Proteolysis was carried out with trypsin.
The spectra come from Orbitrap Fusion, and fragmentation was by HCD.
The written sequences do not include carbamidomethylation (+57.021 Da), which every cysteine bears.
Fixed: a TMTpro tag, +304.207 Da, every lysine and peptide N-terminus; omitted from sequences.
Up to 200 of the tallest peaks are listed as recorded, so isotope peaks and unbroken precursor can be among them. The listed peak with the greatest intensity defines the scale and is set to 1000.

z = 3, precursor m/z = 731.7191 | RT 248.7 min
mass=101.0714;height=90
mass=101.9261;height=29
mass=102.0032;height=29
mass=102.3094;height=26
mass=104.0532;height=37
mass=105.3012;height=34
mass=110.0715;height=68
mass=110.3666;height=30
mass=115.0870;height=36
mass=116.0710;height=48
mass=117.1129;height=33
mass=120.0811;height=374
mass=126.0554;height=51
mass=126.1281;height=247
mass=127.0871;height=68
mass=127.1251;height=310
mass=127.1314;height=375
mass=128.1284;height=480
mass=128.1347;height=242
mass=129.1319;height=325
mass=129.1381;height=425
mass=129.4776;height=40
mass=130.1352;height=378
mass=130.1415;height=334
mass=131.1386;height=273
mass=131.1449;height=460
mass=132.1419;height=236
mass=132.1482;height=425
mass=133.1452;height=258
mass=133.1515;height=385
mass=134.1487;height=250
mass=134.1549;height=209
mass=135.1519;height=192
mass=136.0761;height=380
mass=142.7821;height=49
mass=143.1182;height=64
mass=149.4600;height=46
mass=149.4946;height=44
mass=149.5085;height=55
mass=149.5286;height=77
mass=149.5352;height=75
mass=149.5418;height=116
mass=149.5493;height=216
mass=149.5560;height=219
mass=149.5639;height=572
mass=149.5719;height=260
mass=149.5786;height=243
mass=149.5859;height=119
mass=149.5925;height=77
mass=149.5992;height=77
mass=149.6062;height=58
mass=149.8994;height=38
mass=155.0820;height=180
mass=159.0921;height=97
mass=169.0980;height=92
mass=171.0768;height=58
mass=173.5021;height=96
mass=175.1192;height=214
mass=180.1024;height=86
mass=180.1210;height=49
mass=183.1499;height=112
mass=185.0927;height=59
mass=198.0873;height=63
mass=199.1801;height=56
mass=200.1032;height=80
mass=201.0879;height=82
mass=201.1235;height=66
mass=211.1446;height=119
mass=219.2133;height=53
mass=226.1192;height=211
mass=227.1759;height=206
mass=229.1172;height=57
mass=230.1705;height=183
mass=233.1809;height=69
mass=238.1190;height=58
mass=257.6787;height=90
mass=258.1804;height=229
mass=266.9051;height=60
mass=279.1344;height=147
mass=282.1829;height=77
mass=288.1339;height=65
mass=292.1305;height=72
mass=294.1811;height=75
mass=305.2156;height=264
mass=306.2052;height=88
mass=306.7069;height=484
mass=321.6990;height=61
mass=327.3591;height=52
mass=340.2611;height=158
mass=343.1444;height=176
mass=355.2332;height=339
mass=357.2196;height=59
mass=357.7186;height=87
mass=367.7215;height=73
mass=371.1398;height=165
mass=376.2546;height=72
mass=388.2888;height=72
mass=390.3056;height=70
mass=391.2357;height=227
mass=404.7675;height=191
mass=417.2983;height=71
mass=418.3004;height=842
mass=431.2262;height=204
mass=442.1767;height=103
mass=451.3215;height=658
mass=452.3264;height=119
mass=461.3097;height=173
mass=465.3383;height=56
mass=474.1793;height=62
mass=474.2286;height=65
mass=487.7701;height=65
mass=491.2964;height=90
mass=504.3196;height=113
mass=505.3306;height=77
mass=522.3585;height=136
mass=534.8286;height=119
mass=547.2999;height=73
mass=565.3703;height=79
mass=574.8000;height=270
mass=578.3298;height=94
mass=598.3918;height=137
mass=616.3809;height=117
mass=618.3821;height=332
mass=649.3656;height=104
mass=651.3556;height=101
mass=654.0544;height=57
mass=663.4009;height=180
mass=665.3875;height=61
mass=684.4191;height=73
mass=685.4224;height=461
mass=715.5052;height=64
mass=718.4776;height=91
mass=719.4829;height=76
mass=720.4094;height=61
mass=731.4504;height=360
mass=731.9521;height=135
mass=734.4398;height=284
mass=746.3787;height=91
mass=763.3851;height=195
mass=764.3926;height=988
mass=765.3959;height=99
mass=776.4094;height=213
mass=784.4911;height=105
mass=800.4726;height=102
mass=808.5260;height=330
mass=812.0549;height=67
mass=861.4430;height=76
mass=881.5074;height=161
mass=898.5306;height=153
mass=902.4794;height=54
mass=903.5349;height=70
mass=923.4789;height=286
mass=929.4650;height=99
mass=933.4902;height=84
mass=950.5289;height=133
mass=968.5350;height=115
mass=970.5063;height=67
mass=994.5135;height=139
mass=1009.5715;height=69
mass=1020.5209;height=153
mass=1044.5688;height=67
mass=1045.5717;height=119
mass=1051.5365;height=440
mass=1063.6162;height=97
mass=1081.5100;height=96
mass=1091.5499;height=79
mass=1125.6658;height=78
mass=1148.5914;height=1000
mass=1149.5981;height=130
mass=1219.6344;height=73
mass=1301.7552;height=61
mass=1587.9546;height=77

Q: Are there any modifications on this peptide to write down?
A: The answer is no.

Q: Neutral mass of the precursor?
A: 2192.135 Da; that is (m/z − 1.00728) times 3.

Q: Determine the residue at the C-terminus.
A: R (arginine).

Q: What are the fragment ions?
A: 1148.5914 = y10+, 764.3926 = b4+, 128.1284 = reporter ion, 131.1449 = reporter ion, 1051.5365 = y9+, 129.1381 = reporter ion, 132.1482 = reporter ion, 133.1515 = reporter ion, 130.1352 = reporter ion, 127.1314 = reporter ion, 120.0811 = imm. F, 130.1415 = reporter ion, 129.1319 = reporter ion, 127.1251 = reporter ion, 923.4789 = y7+, 131.1386 = reporter ion, 574.8000 = y10++, 305.2156 = intact tag, 133.1452 = reporter ion, 134.1487 = reporter ion, 126.1281 = reporter ion, 128.1347 = reporter ion, 132.1419 = reporter ion, 175.1192 = y1+, 776.4094 = y6+, 226.1192 = int(APG), 134.1549 = reporter ion, 135.1519 = reporter ion, 994.5135 = y8+, 1149.5981 = y10+ isotope, 1045.5717 = b7+, 616.3809 = y5+, 649.3656 = b3+, 765.3959 = b4+ isotope, 159.0921 = imm. W, 578.3298 = b2+, 746.3787 = b4-H2O+, 101.0714 = imm. Q, 491.2964 = b1+, 282.1829 = int(PLA), 861.4430 = b5+, 1219.6344 = y11+

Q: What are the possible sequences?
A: WSADPLAPGAFCTQIVR
Probability correct: 0.99
Alternative assignments: none
Probable co-eluting peptide: IPPPVIM[Oxidation]VQNVSFK (3+), giving 451.3215 = y1+, 598.3918 = y2+, 685.4224 = y3+, 784.4911 = y4+, 808.5260 = b5+, 898.5306 = y5+, 1125.6658 = y7+